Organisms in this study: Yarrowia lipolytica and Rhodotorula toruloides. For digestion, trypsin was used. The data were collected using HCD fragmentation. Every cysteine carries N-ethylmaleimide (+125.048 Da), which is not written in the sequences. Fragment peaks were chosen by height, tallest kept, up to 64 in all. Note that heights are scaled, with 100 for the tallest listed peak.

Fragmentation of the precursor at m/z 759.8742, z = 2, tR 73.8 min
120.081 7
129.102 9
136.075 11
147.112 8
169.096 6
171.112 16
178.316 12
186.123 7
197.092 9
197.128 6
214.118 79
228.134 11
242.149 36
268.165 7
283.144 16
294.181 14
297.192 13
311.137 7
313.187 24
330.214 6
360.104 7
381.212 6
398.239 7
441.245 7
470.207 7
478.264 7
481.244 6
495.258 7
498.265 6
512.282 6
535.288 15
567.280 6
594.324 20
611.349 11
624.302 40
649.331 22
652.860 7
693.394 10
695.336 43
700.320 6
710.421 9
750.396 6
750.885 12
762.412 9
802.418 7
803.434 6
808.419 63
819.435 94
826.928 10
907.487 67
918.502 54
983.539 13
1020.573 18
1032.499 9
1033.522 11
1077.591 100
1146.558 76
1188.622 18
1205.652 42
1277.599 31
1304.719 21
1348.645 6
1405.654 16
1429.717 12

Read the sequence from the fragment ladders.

From precursor m/z 759.8742 and charge 2+, the neutral mass comes to 1517.734 Da.

Reading the y ions from the C-terminus, with water plus a proton (19.018) as the start:
y1 147.112: +128.094 = K
y2 294.181: +147.069 = F
y3 381.212: +87.031 = S
y4 478.264: +97.052 = P
y5 535.288: +57.024 = G
y6 649.331: +114.043 = N
y7 762.412: +113.081 = L/I
y8 819.435: +57.023 = G
y9 918.502: +99.067 = V
y10 1146.558: +228.056 = C(+125.05)
y11 1277.599: +131.041 = M
y12 1348.645: +71.046 = A
y13 1405.654: +57.009 = G
From the last y ion up to MH+: 113.09 = L/I

b fragments, read from the N-terminus, starting with one proton (1.007):
b2 171.112: +170.105 = a gap that may be A + V, or G + L/I (this step gives no order)
b3 242.149: +71.037 = A
b 700.320: +458.171 = an open gap

The matched sequence, LGAMCVGLNGPSFK, has a theoretical mass of 1517.737 Da. The ladders do not distinguish L from I.

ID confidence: confident
Assignments: 147.11 is y1, 294.18 is y2, 381.21 is y3, 478.26 is y4, 535.29 is y5, 649.33 is y6, 762.41 is y7, 819.44 is y8, 918.50 is y9, 1146.56 is y10, 1277.60 is y11, 1348.65 is y12, 1405.65 is y13, 171.11 is b2, 242.15 is b3, 700.32 is b6, 129.10 is y1-H2O, 120.08 is imm(F)